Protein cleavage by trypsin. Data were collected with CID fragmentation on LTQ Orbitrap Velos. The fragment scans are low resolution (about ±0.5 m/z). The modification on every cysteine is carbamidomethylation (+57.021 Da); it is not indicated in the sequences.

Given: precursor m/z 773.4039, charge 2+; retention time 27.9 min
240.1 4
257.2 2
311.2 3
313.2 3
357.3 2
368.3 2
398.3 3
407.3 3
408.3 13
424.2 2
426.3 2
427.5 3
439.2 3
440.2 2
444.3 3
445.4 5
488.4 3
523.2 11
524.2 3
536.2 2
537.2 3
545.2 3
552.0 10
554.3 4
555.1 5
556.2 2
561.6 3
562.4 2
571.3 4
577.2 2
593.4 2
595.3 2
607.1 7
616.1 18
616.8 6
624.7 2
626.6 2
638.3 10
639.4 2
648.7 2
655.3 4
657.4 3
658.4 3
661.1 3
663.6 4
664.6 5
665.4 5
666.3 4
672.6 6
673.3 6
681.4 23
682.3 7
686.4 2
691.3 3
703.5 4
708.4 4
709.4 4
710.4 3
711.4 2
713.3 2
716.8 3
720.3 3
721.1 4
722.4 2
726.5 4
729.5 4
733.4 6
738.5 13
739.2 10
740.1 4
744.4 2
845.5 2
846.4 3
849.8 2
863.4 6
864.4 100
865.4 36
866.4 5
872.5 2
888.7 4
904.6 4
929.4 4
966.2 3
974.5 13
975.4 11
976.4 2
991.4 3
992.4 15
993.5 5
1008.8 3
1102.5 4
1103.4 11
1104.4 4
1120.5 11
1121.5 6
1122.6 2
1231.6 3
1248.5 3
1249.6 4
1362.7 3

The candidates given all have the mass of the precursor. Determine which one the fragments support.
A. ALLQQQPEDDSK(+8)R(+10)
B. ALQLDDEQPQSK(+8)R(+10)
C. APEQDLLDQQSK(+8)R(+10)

Candidate A.

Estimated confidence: almost certain
Identified fragments: 398.3 [a4], 408.3 [y3 or b4-H2O], 426.3 [b4], 523.2 [y4], 524.2 [y4 isotope], 536.2 [b5-H2O], 537.2 [b5-NH3], 552.0 [y9-H2O^2], 554.3 [b5], 638.3 [y5], 639.4 [y5 isotope], 681.4 [y11^2 or b12^2], 846.4 [y7-H2O], 864.4 [y7], 865.4 [y7 isotope], 974.5 [y8-H2O], 992.4 [y8], 993.5 [y8 isotope], 1102.5 [y9-H2O], 1103.4 [y9-NH3], 1104.4 [y9-NH3 isotope], 1120.5 [y9], 1248.5 [y10]